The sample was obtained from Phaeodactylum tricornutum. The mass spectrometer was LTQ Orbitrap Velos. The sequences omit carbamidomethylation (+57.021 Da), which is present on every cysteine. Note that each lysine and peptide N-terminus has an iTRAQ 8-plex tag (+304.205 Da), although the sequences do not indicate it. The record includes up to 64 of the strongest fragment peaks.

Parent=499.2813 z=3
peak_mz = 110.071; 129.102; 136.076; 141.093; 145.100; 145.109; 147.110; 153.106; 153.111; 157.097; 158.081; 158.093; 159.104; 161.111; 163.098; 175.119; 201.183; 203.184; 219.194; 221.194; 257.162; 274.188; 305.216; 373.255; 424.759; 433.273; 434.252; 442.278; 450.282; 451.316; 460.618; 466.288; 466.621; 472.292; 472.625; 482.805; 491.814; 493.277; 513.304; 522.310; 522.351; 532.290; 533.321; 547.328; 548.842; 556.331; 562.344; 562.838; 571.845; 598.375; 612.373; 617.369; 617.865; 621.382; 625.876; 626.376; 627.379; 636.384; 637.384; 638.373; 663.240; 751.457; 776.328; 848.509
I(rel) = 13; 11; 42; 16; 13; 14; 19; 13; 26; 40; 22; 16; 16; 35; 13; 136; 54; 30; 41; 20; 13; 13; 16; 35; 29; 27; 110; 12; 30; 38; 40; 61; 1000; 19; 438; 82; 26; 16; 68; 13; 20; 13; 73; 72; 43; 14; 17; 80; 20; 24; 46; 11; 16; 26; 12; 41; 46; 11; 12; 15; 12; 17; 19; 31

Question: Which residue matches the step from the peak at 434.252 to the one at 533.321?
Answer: The residue mass of valine (V) is 99.068, which matches the gap of 99.069.

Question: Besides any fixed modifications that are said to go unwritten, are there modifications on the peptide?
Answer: Yes: phosphorylation on S7.

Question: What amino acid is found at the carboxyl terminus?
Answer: That is arginine (R).

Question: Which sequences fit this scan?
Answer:
1. EVPLRGS[+79.9663]VVR	99%

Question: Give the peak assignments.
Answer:
* 175.12 = y1 +R
* 274.19 = y2 +V
* 373.26 = y3 +V
* 434.25 = b1 +E
* 533.32 = b2 +V
* 450.28 = b5++ +PLR
* 158.09 = y1-NH3
* 257.16 = y2-NH3
* 442.28 = y4-H3PO4
* 433.27 = y8-H3PO4++
* 482.81 = y9-H3PO4++
* 612.37 = b3-H2O
* 513.30 = b7-H3PO4++
* 562.84 = b8-H3PO4++
* 466.62 = precursor-H3PO4+++
* 493.28 = precursor-H2O+++
* 305.22 = intact tag